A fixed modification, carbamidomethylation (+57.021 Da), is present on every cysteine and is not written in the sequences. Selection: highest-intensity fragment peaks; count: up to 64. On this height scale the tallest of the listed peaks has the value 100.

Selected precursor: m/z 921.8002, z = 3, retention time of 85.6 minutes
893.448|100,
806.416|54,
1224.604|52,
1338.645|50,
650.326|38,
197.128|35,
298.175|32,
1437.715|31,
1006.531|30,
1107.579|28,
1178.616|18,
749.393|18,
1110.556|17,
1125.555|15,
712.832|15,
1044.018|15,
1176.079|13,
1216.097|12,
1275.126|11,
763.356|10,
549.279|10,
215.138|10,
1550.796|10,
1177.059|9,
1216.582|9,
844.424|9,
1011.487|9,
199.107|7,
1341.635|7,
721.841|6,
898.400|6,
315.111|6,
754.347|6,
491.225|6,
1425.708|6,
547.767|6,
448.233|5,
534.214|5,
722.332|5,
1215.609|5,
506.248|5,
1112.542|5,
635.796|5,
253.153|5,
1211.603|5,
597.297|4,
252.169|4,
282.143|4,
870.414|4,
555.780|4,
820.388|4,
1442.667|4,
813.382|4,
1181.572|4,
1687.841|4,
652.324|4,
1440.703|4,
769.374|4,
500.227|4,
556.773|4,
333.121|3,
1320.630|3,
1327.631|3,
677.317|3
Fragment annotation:
b(2)-H2O: 197.128
int TP: 199.107
b(2): 215.138
b(3)-H2O: 298.175
int CAT-H2O: 315.111
int CAT: 333.121
y(3): 448.233
int PTYGD: 534.214
y(4): 549.279
y(5): 650.326
y(6): 749.393
y(7): 806.416
b(15)-NH3²⁺: 820.388
y(15)²⁺: 844.424
b(16)-H2O²⁺: 870.414
y(8): 893.448
y(9): 1006.531
y(19)²⁺: 1044.018
y(10): 1107.579
y(20)²⁺: 1125.555
y(21)²⁺: 1176.079
y(11): 1178.616
y(22)-NH3²⁺: 1216.097
y(22)²⁺: 1224.604
y(23)²⁺: 1275.126
y(12)-H2O: 1320.630
y(12): 1338.645
y(13): 1437.715
y(14): 1550.796
y(15): 1687.841
Proposed sequence: LTTPTYGDLNHLVCATLSGVTTCLR
P(correct): 0.99
Could also be: nothing close
Modifications: only the fixed ones
Error: +2.0 ppm
Intensity explained: 76%
Protein match: Tubulin beta chain (100114292, A0A7M7G7H9)
Residues: 217-241
Species: Nasonia vitripennis
Precursor neutral mass: 2762.379 Da
Residues whose order the peaks leave open: L1-T2, G7-N10, C23-R25

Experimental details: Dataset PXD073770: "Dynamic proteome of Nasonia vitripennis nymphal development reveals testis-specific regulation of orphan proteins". The analysed material came from Nasonia vitripennis. The protease here was trypsin. The peptides were measured on Q Exactive HF.